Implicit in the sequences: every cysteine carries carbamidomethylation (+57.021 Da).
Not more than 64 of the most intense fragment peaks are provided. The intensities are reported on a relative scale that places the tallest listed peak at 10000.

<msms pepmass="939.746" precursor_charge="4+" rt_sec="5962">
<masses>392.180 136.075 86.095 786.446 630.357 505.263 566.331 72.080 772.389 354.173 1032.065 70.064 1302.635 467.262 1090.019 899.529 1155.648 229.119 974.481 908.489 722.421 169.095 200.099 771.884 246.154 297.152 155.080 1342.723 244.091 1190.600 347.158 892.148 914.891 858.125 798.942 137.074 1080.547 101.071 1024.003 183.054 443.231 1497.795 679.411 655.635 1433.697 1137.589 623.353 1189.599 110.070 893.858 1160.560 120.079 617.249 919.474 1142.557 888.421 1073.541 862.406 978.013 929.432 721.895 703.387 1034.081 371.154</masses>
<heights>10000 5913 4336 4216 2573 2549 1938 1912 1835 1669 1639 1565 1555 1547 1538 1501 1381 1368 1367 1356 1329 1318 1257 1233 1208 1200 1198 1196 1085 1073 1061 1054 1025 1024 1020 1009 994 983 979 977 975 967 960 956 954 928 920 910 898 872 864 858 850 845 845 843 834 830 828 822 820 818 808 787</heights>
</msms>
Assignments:
| m/z | ion |
|---|---|
| 246.154 | y2 |
| 630.357 | y6 |
| 786.446 | y8 |
| 899.529 | y9 |
| 1155.648 | y12 |
| 1497.795 | y16 |
| 798.942 | y17 2+ |
| 1032.065 | y22 2+ |
| 229.119 | b2 |
| 392.180 | b3 |
| 505.263 | b4 |
| 974.481 | b9 |
| 1142.557 | b11 |
| 1433.697 | b13 |
| 155.080 | int PG |
| 169.095 | int PA |
| 244.091 | int ADG |
| 371.154 | int PGTD |
| 467.262 | int PANAL |
| 566.331 | int PANALV |
| 70.064 | imm P |
| 72.080 | imm V |
| 86.095 | imm L/I |
| 101.071 | imm Q |
| 120.079 | imm F |
| 136.075 | imm Y |
Best match: DLYLPGTDVPAQYFLPANALVGVADGAQIGVGDVIAR (very likely, 90%)
Mods: none; Chemical formula: C171H267N43O52; Monoisotopic mass: 3754.9570 Da; Intensity explained: 58%; From protein: DNA-directed RNA polymerase subunit beta' (rpoC, A0A7L9GI06)

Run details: Species: Pseudomonas taiwanensis. Sample conditions: strain: VLB120; material: cells. Proteolysis was carried out with trypsin. Run on 6550 iFunnel Q-TOF LC/MS.